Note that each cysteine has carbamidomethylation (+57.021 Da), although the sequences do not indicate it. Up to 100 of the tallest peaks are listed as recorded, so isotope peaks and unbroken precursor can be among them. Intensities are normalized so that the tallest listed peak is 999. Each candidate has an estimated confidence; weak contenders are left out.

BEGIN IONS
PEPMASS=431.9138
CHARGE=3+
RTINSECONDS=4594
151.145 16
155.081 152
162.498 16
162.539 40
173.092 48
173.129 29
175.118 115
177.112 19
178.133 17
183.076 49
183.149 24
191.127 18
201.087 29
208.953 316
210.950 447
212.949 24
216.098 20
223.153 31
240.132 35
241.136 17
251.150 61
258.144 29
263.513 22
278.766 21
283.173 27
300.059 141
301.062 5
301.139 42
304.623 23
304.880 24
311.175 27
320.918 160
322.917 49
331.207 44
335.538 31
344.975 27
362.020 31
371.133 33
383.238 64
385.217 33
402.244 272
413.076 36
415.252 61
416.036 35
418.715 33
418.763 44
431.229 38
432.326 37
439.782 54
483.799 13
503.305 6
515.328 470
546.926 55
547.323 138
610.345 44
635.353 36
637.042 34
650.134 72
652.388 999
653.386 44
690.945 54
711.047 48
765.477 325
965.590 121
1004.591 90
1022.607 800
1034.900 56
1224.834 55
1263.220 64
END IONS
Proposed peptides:
1. EAAGSLLHLAGVR, probability 99%
Modifications: none | Formula: C56H96N18O17 | Calculated mass: 1292.7201 Da | Error: -0.4 ppm | Share of listed intensity explained: 60% | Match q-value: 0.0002 | Source protein: Forkhead box protein N3 (LOC113117409, A0A6P6R9C9) | Location: 411-423 | Measured neutral mass: 1292.720 Da | Residues whose order the peaks leave open: E1-A2, G11-V12
Peaks accounted for: 173.09 = a2, 175.12 = y1, 183.08 = b2-H2O, 201.09 = b2, 216.10 = AGS internal, 223.15 = LH-CO internal, 240.13 = GSL-H2O internal, 251.15 = LH internal, 258.14 = GSL internal, 331.21 = y3, 383.24 = y7 2+, 385.22 = y4-NH3, 402.24 = y4, 439.78 = y8 2+, 515.33 = y5, 547.32 = y11 2+, 635.35 = y6-NH3, 652.39 = y6, 653.39 = y6 isotope, 765.48 = y7, 965.59 = y9, 1004.59 = y10-H2O, 1022.61 = y10

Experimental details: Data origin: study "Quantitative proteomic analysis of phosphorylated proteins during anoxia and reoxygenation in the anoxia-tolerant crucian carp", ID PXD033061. The material is from Carassius carassius. Conditions of this sample: material: brain; extract: phosphopeptides (TiO2 enrichment). Proteins were digested with trypsin. Spectra were acquired on Q Exactive.